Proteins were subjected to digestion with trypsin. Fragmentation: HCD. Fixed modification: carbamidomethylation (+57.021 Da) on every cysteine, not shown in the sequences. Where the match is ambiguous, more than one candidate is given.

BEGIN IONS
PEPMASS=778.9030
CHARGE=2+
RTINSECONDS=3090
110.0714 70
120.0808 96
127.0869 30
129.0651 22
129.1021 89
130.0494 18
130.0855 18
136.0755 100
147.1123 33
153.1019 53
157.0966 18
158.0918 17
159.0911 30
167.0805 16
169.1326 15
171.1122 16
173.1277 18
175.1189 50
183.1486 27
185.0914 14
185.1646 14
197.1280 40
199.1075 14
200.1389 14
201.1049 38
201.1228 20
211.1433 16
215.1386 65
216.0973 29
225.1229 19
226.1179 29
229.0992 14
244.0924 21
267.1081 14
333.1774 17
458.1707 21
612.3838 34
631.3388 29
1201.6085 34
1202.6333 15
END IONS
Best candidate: EIPMNDLIGLQGEK (confidence 0.60)
Observed mass: 1555.791 Da
Ion assignments: {"129.1021": "y1-18", "215.1386": "a2", "147.1123": "y1", "631.3388": "y6", "225.1229": "b2-18", "130.0855": "y1-17", "333.1774": "y3"}